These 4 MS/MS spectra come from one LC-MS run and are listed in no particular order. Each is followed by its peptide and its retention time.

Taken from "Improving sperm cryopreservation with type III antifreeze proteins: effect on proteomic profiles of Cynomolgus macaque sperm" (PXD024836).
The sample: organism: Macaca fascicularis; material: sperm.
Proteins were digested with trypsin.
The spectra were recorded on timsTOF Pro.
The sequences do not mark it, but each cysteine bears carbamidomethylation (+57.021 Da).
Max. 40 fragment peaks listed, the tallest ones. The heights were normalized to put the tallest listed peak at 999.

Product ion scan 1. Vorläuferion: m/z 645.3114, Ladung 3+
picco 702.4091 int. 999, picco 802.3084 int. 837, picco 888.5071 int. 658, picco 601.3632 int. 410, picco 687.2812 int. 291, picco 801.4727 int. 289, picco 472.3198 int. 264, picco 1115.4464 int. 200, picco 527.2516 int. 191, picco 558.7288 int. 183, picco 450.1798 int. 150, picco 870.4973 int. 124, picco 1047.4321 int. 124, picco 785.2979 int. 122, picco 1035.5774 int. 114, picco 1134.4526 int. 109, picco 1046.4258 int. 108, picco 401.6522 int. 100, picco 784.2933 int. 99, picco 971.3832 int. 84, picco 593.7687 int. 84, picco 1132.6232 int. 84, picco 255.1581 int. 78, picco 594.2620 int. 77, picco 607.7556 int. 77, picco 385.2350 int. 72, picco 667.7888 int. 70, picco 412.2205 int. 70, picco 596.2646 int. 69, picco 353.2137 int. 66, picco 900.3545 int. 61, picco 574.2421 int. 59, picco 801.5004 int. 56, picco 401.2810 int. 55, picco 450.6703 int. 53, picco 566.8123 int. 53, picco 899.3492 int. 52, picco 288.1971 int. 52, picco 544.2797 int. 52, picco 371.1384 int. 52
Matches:
- RPSAN[+0.9840]CDPFSVTEALIR [very high]
Annotation:
| m/z | ion |
|---|---|
| 288.20 | y2 |
| 401.28 | y3 |
| 401.65 | b7^2 |
| 412.22 | b4 |
| 450.18 | b8^2 |
| 472.32 | y4 |
| 527.25 | b5 |
| 566.81 | y10^2 |
| 601.36 | y5 |
| 607.76 | b11-H2O^2 |
| 687.28 | b6 |
| 702.41 | y6 |
| 784.29 | b7-H2O |
| 801.47 | y7 |
| 802.31 | b7 |
| 870.50 | y8-H2O |
| 888.51 | y8 |
| 899.35 | b8 |
| 1035.58 | y9 |
| 1046.43 | b9 |
| 1047.43 | b9+i |
| 1115.45 | b10-H2O |
| 1132.62 | y10 |
RT: 56.0 min

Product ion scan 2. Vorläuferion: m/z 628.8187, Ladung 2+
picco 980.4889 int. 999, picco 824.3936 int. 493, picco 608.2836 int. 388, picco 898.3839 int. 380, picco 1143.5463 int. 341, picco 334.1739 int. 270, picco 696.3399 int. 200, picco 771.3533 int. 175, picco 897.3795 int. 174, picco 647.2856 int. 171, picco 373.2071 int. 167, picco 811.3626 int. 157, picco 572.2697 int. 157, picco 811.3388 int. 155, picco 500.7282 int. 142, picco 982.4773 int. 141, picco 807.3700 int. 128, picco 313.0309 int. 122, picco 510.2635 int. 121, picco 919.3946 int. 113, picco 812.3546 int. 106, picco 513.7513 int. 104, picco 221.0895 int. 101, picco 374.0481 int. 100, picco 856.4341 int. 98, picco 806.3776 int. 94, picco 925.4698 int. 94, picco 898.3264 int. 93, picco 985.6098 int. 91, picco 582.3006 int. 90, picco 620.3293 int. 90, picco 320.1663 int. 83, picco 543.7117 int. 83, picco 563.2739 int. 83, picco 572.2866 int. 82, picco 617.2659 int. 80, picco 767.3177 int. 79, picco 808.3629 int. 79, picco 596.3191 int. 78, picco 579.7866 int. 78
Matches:
- IYGVQWHPEK [very high]
Annotation:
| m/z | ion |
|---|---|
| 221.09 | int. YG |
| 334.17 | b3 |
| 373.21 | y3 |
| 510.26 | y4 |
| 563.27 | y9-H2O^2 |
| 572.29 | y9^2 |
| 696.34 | y5 |
| 806.38 | y6-H2O |
| 807.37 | y6-NH3 |
| 824.39 | y6 |
| 980.49 | y8 |
| 1143.55 | y9 |
RT: 31.3 min

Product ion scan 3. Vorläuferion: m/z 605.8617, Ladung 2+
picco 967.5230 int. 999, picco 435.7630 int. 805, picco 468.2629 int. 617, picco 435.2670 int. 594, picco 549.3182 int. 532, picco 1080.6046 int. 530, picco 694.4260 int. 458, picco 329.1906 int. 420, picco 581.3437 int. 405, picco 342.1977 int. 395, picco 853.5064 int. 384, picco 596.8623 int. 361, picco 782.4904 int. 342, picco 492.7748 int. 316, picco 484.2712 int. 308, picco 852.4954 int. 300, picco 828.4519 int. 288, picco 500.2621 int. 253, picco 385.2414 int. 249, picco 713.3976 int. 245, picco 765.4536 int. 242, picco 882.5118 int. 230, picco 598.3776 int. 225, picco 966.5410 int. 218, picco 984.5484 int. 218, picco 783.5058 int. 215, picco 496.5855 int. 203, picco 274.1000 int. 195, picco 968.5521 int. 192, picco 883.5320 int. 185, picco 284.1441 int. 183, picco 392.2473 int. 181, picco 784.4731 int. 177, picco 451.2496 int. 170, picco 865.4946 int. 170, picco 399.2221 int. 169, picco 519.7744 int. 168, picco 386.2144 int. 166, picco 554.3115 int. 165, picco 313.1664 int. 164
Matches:
- ILDSALLRPGR [very high]
Annotation:
| m/z | ion |
|---|---|
| 274.10 | int. DSA |
| 329.19 | y3 |
| 342.20 | b3 |
| 385.24 | int. SALL |
| 435.27 | y8^2 |
| 468.26 | y4-NH3 |
| 484.27 | y9-NH3^2 |
| 492.77 | y9^2 |
| 500.26 | b5 |
| 549.32 | y10^2 |
| 581.34 | y5-NH3 |
| 596.86 | parent-H2O^2 |
| 598.38 | y5 |
| 694.43 | y6-NH3 |
| 765.45 | y7-NH3 |
| 782.49 | y7 |
| 852.50 | y8-NH3 |
| 865.49 | b8-NH3 |
| 966.54 | y9-H2O |
| 967.52 | y9-NH3 |
| 984.55 | y9 |
| 1080.60 | y10-NH3 |
RT: 52.5 min

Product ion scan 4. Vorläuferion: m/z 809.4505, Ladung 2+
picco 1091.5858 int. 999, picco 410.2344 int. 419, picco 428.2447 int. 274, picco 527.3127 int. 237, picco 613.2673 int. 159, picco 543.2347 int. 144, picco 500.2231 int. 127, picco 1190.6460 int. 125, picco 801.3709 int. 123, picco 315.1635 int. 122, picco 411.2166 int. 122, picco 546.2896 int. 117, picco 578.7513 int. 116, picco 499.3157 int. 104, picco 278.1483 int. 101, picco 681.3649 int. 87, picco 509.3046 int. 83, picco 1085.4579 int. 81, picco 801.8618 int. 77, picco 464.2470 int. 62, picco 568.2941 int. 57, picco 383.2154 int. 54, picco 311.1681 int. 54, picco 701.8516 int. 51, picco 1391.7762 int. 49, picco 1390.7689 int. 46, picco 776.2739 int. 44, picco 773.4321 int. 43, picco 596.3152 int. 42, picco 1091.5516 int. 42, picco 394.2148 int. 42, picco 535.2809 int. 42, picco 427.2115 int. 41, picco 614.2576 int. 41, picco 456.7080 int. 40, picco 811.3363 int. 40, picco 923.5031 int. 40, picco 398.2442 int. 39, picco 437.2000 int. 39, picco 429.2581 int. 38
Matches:
- VQSIVPALEIANAHR [very high]
Annotation:
| m/z | ion |
|---|---|
| 315.16 | b3 |
| 383.22 | y3 |
| 410.23 | b4-H2O |
| 411.22 | b4-NH3 |
| 428.24 | b4 |
| 499.32 | a5 |
| 509.30 | b5-H2O |
| 527.31 | b5 |
| 546.29 | y10^2 |
| 568.29 | y5 |
| 681.36 | y6 |
| 923.50 | y8 |
| 1091.59 | y10 |
| 1190.65 | y11 |
| 1390.77 | y13 |
| 1391.78 | y13+i |
RT: 51.6 min